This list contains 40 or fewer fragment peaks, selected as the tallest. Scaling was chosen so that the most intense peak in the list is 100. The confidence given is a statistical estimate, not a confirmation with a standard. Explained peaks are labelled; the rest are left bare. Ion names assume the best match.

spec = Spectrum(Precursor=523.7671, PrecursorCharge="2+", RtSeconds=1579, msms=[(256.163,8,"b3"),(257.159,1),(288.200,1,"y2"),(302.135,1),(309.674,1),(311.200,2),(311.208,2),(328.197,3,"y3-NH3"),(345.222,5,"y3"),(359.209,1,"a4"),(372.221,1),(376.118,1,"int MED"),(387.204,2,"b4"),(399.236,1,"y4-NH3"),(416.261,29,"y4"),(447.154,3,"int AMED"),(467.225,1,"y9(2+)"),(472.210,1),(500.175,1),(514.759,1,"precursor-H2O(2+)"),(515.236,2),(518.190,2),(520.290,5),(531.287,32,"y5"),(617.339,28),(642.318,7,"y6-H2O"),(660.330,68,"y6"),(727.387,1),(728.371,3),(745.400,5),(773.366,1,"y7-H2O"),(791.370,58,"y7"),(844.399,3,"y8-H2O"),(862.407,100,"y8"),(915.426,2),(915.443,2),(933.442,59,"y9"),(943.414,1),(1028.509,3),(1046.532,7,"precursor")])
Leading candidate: IAAMEDAGIR
How sure: 99%
Could also be: none
Formula: C43H75N13O15S
Precursor mass error: -2.8 ppm
Matched intensity: 86%
Bonds covered: 8 of 9
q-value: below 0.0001
Protein's organism: Caulobacter vibrioides
Precursor neutral mass: 1045.520 Da
Order not fixed by the main ion series: I9-R10
Further peaks fit a co-eluting peptide: SDVQPPFTR/2 at m/z 523.76, with b3 302.135, y4 520.290, y5 617.339, y6 745.400

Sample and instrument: The sample derives from Caulobacter vibrioides NA1000. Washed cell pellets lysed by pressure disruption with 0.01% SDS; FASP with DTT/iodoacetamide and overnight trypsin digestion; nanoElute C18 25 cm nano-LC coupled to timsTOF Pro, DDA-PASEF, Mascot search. The protease used was trypsin. The measurements were made on timsTOF Pro.